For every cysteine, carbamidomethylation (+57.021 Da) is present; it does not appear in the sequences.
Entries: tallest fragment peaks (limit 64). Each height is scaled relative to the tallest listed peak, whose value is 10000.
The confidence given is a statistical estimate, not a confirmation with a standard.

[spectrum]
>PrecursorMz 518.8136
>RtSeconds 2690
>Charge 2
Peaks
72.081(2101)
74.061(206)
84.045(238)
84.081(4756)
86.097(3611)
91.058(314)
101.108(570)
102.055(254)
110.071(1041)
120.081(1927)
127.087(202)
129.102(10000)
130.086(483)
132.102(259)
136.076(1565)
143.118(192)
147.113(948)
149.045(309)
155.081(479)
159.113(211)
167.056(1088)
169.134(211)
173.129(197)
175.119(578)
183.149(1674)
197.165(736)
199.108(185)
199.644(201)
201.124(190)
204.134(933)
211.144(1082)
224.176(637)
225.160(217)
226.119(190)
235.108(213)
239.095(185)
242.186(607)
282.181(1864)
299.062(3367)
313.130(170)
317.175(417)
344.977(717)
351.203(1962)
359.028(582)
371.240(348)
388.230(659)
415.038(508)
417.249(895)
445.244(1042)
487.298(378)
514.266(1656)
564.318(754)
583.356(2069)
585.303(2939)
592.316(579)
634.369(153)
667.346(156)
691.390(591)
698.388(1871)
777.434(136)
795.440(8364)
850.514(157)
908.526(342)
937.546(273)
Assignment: KLPLAYFGK [confident, 99%]
Modifications: none
Monoisotopic mass: 1035.6117 Da
Error: +0.9 ppm
Matched intensity: 71%
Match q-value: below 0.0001
Stretches of unproven order: none
What each peak is: 147.113 y1 | 204.134 y2 | 351.203 y3 | 514.266 y4 | 585.303 y5 | 698.388 y6 | 795.440 y7 | 908.526 y8 | 242.186 b2 | 417.249 b7++ | 129.102 y1-H2O | 130.086 y1-NH3 | 224.176 b2-H2O | 225.160 b2-NH3 | 101.108 a1 | 183.149 LP-CO internal | 211.144 LP internal | 235.108 AY internal | 282.181 PLA internal | 445.244 PLAY internal | 592.316 PLAYF internal | 84.081 imm K-NH3 | 86.097 imm L/I | 120.081 imm F | 136.076 imm Y

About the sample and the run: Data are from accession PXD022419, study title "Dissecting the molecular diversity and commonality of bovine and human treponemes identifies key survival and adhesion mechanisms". Recorded for this sample: organism: Treponema phagedenis; material: cell pellet. enzyme=trypsin. The peptides were measured on Q Exactive.